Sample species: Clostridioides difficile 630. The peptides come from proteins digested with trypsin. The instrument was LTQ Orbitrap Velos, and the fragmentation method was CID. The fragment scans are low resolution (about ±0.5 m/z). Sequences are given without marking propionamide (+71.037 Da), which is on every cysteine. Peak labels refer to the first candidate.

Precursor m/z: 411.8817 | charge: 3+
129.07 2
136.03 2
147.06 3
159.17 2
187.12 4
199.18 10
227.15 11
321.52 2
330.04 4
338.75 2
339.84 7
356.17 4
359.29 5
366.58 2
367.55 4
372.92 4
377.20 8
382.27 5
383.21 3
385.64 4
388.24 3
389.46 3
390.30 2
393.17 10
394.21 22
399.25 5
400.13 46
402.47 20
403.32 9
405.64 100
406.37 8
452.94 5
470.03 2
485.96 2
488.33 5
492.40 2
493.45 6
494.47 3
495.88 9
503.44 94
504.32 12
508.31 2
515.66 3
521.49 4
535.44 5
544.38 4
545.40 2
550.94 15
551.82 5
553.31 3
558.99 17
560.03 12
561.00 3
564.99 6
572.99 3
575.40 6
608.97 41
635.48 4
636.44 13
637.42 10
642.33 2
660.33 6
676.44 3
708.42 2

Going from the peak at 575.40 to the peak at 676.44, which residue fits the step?
The residue mass of threonine (T) is 101.05, which matches the gap of 101.04.

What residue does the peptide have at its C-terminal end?
Lysine (K)

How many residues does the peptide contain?
Length: 11 residues.

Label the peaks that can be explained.
147.06 y1 +K, 359.29 y3 +VL, 488.33 y4 +E, 575.40 y5 +S, 676.44 y6 +T, 495.88 y9++ +GKE, 553.31 y10++ +D, 394.21 y7-H2O++, 227.15 b2-NH3

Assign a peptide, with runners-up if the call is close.
QDGKETSEVLK (0.99)

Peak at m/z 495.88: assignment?
The m/z 495.88 peak is y9++, meaning the last 9 residues (GKETSEVLK), charge 2+.

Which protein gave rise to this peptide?
Glycine--tRNA ligase beta subunit (glyS, Q182B8), residues 121 to 131.

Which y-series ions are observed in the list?
y1, y3, y4, y5, y6, y9 and y10.